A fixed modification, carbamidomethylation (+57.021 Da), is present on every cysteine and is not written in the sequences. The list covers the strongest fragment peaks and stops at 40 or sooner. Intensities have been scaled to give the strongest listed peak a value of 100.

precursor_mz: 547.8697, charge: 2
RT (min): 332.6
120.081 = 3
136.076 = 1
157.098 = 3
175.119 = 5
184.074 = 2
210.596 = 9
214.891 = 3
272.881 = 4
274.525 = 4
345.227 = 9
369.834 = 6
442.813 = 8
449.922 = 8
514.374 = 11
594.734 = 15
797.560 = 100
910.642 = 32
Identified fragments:
ion	m/z
a2	157.098
y1	175.119
y4	514.374
y7	797.560
y8	910.642
Possible identities: {"SPLGLLLLLR": "90%"}
Elemental formula: C52H95N13O12
Theoretical neutral mass: 1093.7223 Da
Precursor mass error: +2.3 ppm
Share of listed intensity explained: 68%
Cleavages seen: 4 of 9
Protein: TTI1 C-terminal TPR domain-containing protein (BN1205_022300, V5BL43)
Location: 1374-1383
Order not fixed by the main ion series: S1-P2, G4-L6

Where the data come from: Organisms in this study: Homo sapiens and Toxoplasma gondii RH. Infected human fibroblasts were lysed in cell lysis buffer. Proteins were stacked on a NuPAGE gel and digested in-gel with trypsin. NanoLC-MS/MS used a 200 cm µPAC column, a 360-min gradient and a Q Exactive HF. Recorded for this sample: strain: RH AP2XII-1 mAID / AP2XI-2 mAID; material: infected human foreskin fibroblast cells; genotype: AP2XII-1 and AP2XI-2 conditional double knockdown (auxin-inducible degron); treatment: indole-3-acetic acid (AP2 depletion); time: 48 h; medium: DMEM with 10% fetal bovine serum. The protein sample was treated with trypsin for digestion. Run on Q Exactive HF.